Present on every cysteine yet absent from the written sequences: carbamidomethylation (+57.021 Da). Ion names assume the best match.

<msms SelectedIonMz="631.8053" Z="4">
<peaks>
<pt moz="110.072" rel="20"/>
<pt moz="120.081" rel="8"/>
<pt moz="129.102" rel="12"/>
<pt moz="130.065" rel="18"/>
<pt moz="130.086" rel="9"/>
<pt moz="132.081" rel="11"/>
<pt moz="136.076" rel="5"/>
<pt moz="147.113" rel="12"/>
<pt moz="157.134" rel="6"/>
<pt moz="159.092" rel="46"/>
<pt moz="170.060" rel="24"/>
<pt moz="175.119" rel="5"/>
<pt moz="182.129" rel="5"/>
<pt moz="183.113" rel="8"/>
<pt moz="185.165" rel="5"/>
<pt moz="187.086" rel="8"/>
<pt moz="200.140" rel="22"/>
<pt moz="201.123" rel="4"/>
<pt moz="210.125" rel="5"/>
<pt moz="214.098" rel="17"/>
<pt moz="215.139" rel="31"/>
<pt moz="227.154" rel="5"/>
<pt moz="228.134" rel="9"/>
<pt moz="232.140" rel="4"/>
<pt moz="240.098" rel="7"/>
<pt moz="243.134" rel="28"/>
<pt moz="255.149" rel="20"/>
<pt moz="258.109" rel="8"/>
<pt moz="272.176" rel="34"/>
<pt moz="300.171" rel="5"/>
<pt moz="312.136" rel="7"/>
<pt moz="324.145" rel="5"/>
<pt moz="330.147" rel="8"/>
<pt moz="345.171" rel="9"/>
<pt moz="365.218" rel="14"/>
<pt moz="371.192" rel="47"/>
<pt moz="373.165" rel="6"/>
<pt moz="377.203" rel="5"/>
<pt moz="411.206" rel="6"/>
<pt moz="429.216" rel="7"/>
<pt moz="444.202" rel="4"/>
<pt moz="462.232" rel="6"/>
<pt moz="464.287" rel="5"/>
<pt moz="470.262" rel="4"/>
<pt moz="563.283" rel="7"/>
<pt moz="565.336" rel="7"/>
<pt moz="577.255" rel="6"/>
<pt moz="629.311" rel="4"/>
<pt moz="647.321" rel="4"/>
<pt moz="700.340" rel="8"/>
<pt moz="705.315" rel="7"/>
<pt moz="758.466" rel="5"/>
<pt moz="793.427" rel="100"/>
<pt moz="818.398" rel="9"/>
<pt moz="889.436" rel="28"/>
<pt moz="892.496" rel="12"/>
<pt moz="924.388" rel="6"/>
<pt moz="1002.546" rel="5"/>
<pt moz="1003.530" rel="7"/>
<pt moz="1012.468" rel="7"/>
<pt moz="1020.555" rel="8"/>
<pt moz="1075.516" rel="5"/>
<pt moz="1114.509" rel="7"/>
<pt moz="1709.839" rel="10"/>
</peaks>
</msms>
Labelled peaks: 159.092 is imm(W); 272.176 is a2; 110.072 is imm(H); 129.102 is y1-18; 147.113 is y1; 130.086 is y1-17; 700.340 is y5; 1114.509 is y8; 563.283 is y4; 300.171 is b2; 377.203 is y3; 647.321 is b11-18^2+
Best candidate: WIVEERPDATNVNNWHWTEK
Estimated confidence: 90%
PTMs: none | Elemental formula: C114H162N32O34 | Calculated monoisotopic mass: 2523.1931 Da | Bond coverage: 6 of 19 | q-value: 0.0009 | Order not fixed by the main ion series: W1-I2, V3-V12, N13-W15, T18-E19

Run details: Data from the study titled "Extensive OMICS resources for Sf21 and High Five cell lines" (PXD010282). The study covers Spodoptera frugiperda and Trichoplusia ni. Conditions of this sample: strain: Sf21; material: cells; extract: tryptic peptides, high pH reversed-phase prefractionated; method: MaxQuant Andromeda peak list, HCD FTMS. Proteins were cut into peptides with trypsin. Multiply charged fragments may be listed at their singly charged m/z, since the data were charge-deconvoluted.